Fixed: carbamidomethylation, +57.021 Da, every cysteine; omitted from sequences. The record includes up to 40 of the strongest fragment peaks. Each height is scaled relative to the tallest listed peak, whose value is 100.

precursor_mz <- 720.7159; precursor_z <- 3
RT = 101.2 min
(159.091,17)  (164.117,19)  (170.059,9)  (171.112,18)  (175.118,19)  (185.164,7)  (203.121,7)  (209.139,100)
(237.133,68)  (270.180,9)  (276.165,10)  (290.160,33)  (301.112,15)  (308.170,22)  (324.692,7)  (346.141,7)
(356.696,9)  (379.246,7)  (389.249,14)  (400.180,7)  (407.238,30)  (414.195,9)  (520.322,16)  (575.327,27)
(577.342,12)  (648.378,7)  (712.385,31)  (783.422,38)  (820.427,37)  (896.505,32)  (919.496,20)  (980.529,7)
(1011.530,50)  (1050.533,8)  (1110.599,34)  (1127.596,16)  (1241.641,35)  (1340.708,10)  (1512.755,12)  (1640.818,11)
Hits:
#1 HVAVIGAGDVMVDIAHWLTR (confidence 99%)
Modified residues: none
Chemical formula: C97H154N28O26S
Monoisotopic mass: 2159.1310 Da
Precursor error: -2.4 ppm
Protein match: Putative Ferredoxin-NADP(+) reductase (NITMOv2_2087, A0A0K2GCC5)
Location: 148-167
Organism: Nitrospira moscoviensis
Residues whose order the peaks leave open: H1-V2, G8-D9
Peak assignments:
159.091,immonium W
171.112,internal-VA
175.118,y1+
209.139,a2+
237.133,b2+
270.180,internal-VAV
276.165,y2+
290.160,b3-H2O+
301.112,internal-GAGD
308.170,b3+
324.692,b7++
346.141,internal-DVM
356.696,y5++
379.246,a4+
389.249,y3+
407.238,b4+
520.322,b5+
575.327,y4+
577.342,b6+
648.378,b7+
712.385,y5+
783.422,y6+
820.427,b9+
896.505,y7+
919.496,b10+
1011.530,y8+
1050.533,b11+
1110.599,y9+
1241.641,y10+
1340.708,y11+
1512.755,y13+
1640.818,y15+

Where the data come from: Organism: Nitrospira moscoviensis. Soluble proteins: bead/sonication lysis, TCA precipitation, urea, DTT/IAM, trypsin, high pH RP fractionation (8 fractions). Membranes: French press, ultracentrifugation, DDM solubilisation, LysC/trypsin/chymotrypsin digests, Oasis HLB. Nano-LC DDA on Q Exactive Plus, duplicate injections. Experimental condition: run type: fraction series; strain: M-1; genome: NZ_CP011801.1; material: cells; medium: NOB mineral salts medium with nitrite; setting: membrane bioreactor, steady state; extract: soluble protein fraction, high pH reversed-phase fractionated; fraction: high pH fraction 8. Digested with trypsin.